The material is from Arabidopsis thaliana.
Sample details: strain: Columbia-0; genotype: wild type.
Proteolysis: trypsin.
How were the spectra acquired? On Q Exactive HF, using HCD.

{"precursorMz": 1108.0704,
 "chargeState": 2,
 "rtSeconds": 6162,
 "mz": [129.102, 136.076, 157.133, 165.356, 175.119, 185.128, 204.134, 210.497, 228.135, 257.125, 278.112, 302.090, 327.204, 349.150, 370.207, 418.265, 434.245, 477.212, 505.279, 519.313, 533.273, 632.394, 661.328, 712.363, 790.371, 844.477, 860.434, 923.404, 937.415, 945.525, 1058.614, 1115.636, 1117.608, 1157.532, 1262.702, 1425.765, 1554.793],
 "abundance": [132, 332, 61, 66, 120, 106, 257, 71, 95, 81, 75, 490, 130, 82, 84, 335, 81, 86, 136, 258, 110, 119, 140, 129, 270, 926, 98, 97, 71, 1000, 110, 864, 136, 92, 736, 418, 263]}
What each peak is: 204.134: y2 | 418.265: y4 | 519.313: y5 | 632.394: y6 | 844.477: y8 | 945.525: y9 | 1058.614: y10 | 1115.636: y11 | 1262.702: y12 | 1425.765: y13 | 1554.793: y14 | 185.128: b2 | 533.273: b6 | 661.328: b7 | 790.371: b8 | 1157.532: b11 | 129.102: y1-H2O | 157.133: a2 | 505.279: a6 | 257.125: int. GAQ | 278.112: int. YGG | 349.150: int. AYGG | 136.076: immonium Y
Candidate: LAYGGAQEYFGITPDLTTLGK
Estimated probability: 99%
Modifications: none; Molecular formula: C102H155N23O32; Monoisotopic mass: 2214.1208 Da; Matched intensity: 80%; Cleavages seen: 13 of 20